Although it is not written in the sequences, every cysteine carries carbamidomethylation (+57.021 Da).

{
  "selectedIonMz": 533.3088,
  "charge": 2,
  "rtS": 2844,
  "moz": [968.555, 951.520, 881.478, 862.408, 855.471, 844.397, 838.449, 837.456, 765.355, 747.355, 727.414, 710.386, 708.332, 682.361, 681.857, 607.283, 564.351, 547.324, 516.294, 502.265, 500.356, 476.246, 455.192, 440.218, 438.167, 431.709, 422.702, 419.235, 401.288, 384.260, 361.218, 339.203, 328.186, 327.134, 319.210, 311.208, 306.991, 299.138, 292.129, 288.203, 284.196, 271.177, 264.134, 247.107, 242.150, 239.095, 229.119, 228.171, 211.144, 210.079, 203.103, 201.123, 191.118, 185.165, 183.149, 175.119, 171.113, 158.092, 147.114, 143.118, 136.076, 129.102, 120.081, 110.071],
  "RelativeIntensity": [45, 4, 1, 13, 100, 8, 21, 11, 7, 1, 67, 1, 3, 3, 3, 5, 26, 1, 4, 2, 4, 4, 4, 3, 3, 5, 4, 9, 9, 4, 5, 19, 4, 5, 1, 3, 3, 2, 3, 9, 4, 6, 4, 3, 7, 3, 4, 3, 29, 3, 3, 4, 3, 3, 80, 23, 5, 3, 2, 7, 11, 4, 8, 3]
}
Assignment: PLQYYLLR
Conf.: firm, 99%
Formula: C52H80N12O12; Mass error: +1.1 ppm; Intensity explained: 75%; Protein match: Testis-specific Y-encoded-like protein 1 (TSPYL1, Q9H0U9); Organism: Homo sapiens; Order not shown by the fragments: none
Interpreted peaks:
- 175.12: y1
- 288.20: y2
- 401.29: y3
- 564.35: y4
- 727.41: y5
- 855.47: y6
- 968.56: y7
- 211.14: b2
- 339.20: b3
- 502.27: b4
- 158.09: y1-NH3
- 271.18: y2-NH3
- 384.26: y3-NH3
- 547.32: y4-NH3
- 710.39: y5-NH3
- 838.45: y6-NH3
- 183.15: a2
- 311.21: a3
- 242.15: internal LQ
- 264.13: internal QY-CO
- 292.13: internal QY
- 299.14: internal YY-CO
- 327.13: internal YY
- 440.22: internal YYL
- 455.19: internal QYY
- 136.08: immonium Y

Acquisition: organism=Homo sapiens. The method of fragmentation was HCD.